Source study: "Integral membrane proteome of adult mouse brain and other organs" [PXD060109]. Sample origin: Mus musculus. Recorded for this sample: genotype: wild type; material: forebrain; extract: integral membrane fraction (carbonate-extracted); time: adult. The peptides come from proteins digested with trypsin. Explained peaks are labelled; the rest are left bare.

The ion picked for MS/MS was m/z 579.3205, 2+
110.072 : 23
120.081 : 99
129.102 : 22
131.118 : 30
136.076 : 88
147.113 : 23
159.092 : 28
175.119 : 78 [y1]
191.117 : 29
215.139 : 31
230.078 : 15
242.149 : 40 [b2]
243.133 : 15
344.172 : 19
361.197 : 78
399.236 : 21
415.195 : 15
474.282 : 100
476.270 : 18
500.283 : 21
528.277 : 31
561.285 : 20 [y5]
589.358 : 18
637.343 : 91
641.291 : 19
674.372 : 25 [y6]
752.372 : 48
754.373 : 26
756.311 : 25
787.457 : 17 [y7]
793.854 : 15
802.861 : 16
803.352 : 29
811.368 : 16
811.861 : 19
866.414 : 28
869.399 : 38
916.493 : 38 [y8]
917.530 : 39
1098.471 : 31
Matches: {"LQELIMAPSR": "confident, 99%"}
Mods: none; Elemental formula: C50H88N14O15S; Theoretical neutral mass: 1156.6274 Da; Mass error: -0.8 ppm; Cleavages seen: 5 of 9; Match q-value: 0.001; Protein's organism: Mus musculus; Residues whose order the peaks leave open: L1-Q2, M6-S9